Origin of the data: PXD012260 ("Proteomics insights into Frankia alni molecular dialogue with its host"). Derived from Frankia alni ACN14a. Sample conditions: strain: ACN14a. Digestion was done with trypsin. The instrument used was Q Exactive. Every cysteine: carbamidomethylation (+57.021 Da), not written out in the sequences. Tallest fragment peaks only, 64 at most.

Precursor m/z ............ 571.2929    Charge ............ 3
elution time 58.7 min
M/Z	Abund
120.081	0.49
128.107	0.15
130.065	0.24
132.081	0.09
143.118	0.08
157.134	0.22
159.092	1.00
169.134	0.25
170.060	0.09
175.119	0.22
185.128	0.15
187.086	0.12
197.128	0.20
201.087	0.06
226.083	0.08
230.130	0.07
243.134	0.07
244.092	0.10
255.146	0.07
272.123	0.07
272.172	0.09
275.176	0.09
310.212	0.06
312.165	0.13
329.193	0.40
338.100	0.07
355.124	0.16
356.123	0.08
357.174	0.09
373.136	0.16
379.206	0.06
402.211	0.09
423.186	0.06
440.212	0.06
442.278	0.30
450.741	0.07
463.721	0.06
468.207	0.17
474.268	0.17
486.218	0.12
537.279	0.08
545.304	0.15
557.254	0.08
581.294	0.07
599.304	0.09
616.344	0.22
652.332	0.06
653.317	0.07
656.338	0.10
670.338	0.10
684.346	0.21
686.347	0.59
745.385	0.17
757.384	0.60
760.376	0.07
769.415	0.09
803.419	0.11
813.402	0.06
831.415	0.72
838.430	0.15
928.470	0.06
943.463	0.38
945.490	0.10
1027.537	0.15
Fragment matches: 159.092 is immonium W, 175.119 is y1, 226.083 is b2-H2O, 243.134 is int(EI), 244.092 is b2, 255.146 is y2-NH3, 272.172 is y2, 312.165 is y3-NH3, 329.193 is y3, 355.124 is b3-H2O, 357.174 is int(NEI), 373.136 is b3, 442.278 is y4, 463.721 is y8-NH3++, 468.207 is b4-H2O, 486.218 is b4, 581.294 is b5-H2O, 599.304 is b5, 652.332 is b6-H2O, 653.317 is b6-NH3, 670.338 is b6, 686.347 is y6, 757.384 is y7, 769.415 is b7, 943.463 is y8
Interpretation: ENEIIAVWADELGPR
Confidence: 99%
Modifications: none
Formula: C76H118N20O25
Calculated monoisotopic mass: 1710.8577 Da
Mass error: -0.5 ppm
Intensity explained: 49%
Bonds covered: 12 of 14
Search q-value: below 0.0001
Measured neutral mass: 1710.857 Da
Residues whose order the peaks leave open: E1-N2, D10-E11
Apparently also in the isolation window: AIAEALEASLEAAGLER [z=3] - 185.128 is b2, 474.268 is y4, 545.304 is y5, 616.344 is y6, 745.385 is y7